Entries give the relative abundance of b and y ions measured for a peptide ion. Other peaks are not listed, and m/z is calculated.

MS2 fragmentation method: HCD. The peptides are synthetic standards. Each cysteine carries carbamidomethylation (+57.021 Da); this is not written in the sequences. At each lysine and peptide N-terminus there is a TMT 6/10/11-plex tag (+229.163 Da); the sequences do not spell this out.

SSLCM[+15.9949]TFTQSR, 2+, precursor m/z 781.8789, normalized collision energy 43
  175.119  97 y1+
  262.151  25 y2+
  317.202  68 b1+
  390.210  26 y3+
  404.234  100 b2+
  491.257  14 y4+
  517.318  75 b3+
  638.326  54 y5+
  677.349  56 b4+
  739.373  17 y6+
  824.384  3 b5+
  925.432  3 b6+

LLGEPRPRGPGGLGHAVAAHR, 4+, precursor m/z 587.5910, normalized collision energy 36
  175.119  20 y1+
  312.178  2 y2+
  343.254  6 b1+
  381.212  5 y7++
  383.215  3 y3+
  409.723  2 y8++
  448.282  1 b6++
  454.252  10 y4+
  456.338  3 b2+
  513.360  6 b3+
  529.649  2 b14+++
  553.320  17 y5+
  569.320  100 y17+++
  575.335  11 b15+++
  599.014  7 b16+++
  624.358  21 y6+
  632.037  5 b17+++
  642.402  51 b4+
  655.716  3 b18+++
  678.374  1 y14++
  679.395  4 b19+++
  725.082  4 b20+++
  726.900  6 y15++
  761.417  3 y7+
  765.459  2 b13++
  793.970  4 b14++
  818.438  2 y8+
  983.071  1 b18++
  1018.589  2 b19++

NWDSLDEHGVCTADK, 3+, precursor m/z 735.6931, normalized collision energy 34
  344.213  10 b1+
  376.276  52 y1+
  412.213  4 y5++
  491.303  23 y2+
  530.292  5 b2+
  558.787  29 y8++
  562.340  30 y3+
  613.786  45 b8++
  623.308  13 y9++
  642.296  100 b9++
  645.319  31 b3+
  663.387  38 y4+
  680.822  3 y10++
  691.831  28 b10++
  732.351  13 b4+
  771.846  12 b11++
  780.880  7 y12++
  823.418  67 y5+
  838.393  1 y13++
  845.435  9 b5+
  857.888  2 b13++
  915.402  6 b14++
  922.487  17 y6+
  931.433  2 y14++
  960.462  53 b6+
  979.508  49 y7+
  1089.505  48 b7+
  1116.567  2 y8+
  1226.564  4 b8+
  1283.585  1 b9+

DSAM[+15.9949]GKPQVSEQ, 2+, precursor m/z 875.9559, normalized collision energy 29
  147.076  20 y1+
  276.119  5 y2+
  345.197  100 b1+
  363.151  7 y3+
  432.229  28 b2+
  462.219  9 y4+
  503.266  32 b3+
  532.794  60 b6++
  581.321  3 b7++
  645.350  56 b8++
  650.302  13 b4+
  660.345  7 y10++
  687.331  67 y6+
  694.884  81 b9++
  738.400  34 b10++
  802.921  76 b11++
  1044.589  5 y7+
  1064.581  21 b6+
  1101.610  12 y8+
  1248.646  2 y9+
  1289.692  2 b8+
  1319.683  1 y10+
  1406.715  6 y11+

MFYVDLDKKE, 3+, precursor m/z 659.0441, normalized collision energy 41
  361.211  100 b1+
  431.792  94 y3++
  489.305  13 y4++
  505.318  30 y2+
  508.279  79 b2+
  545.847  68 y5++
  603.361  7 y6++
  652.895  13 y7++
  671.342  57 b3+
  734.427  12 y8++
  770.411  23 b4+
  807.961  18 y9++
  862.576  16 y3+
  885.438  66 b5+
  977.603  8 y4+
  998.522  8 b6+
  1090.687  5 y5+
  1113.549  28 b7+
  1205.714  11 y6+

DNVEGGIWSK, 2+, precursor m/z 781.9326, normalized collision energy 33
  345.197  100 b1+
  376.276  80 y1+
  459.240  90 b2+
  463.308  97 y2+
  558.308  66 b3+
  649.387  97 y3+
  687.351  90 b4+
  744.373  24 b5+
  762.471  17 y4+
  801.394  64 b6+
  819.493  22 y5+
  876.514  75 y6+
  914.478  59 b7+
  1005.557  44 y7+
  1100.557  19 b8+
  1104.625  12 y8+
  1187.589  9 b9+
  1218.668  21 y9+